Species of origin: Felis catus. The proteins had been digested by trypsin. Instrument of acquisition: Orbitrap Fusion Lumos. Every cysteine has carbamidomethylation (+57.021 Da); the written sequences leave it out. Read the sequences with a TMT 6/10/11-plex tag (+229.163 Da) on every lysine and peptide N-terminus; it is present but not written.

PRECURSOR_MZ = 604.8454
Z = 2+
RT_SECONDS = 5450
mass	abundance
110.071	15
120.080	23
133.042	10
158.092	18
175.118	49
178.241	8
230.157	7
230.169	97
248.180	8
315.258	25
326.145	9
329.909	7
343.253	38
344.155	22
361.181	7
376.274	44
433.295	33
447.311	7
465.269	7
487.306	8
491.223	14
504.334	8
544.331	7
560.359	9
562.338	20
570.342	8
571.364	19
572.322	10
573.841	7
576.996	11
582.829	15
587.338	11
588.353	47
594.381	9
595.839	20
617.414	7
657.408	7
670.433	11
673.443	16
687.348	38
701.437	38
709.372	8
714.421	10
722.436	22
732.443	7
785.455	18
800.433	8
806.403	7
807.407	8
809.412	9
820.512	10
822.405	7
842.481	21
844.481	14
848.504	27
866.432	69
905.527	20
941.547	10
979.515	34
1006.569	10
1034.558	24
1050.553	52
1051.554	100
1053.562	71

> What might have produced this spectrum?
IGSTIFGER
Match probability: 99%
Could also be: none

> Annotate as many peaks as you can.
y1 +R at 175.12, y3 +GE at 361.18, y7 at 809.41, y8 +G at 866.43, b1 +I at 343.25, b3 +GS at 487.31, b4 +T at 588.35, b5 +I at 701.44, b6 +F at 848.50, b7 +G at 905.53, b8 +E at 1034.56, y1-NH3 at 158.09, y3-NH3 at 344.16, y4-NH3 at 491.22, b4-H2O at 570.34, a1 at 315.26, a4 at 560.36, a5 at 673.44, a6 at 820.51, a8 at 1006.57, precursor-H2O 2+ at 595.84, imm. F at 120.08, intact tag at 230.17

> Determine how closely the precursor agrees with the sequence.
Theoretical m/z = 604.8455, thus error = -0.1 ppm.

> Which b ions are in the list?
b1, b3, b4, b5, b6, b7 and b8.

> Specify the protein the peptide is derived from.
Pyridoxal phosphate homeostasis protein (PLPBP, A0ABI7ZY91), residues 307 to 315.